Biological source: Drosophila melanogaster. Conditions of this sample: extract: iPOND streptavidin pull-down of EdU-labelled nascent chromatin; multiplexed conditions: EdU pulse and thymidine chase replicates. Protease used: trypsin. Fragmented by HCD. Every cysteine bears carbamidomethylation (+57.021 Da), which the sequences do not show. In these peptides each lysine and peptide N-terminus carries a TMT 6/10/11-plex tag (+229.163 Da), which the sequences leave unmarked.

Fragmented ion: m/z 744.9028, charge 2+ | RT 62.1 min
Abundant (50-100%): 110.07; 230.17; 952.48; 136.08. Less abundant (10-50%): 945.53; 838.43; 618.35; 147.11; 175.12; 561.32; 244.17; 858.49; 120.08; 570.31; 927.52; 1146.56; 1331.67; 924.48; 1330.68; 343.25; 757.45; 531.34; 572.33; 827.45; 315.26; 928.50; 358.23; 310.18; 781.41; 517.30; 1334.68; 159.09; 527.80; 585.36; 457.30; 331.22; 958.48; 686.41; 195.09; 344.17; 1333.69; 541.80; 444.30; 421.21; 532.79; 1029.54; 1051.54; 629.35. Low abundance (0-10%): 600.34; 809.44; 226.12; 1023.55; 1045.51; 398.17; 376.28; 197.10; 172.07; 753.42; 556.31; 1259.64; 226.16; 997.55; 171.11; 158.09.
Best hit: ITSPQGDTVWR
Probability correct: 0.99
Mods: only the fixed ones
Monoisotopic mass: 1487.7935 Da
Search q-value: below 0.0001
Protein's organism: Drosophila melanogaster
Neutral mass: 1487.791 Da
Peak identities:
158.09: y1-NH3
159.09: Imm-W
175.12: y1
230.17: whole tag
315.26: a1
343.25: b1
344.17: y2-NH3
444.30: b2
531.34: b3
561.32: y4
928.50: b7
958.48: y8
1029.54: b8
1045.51: y9
1146.56: y10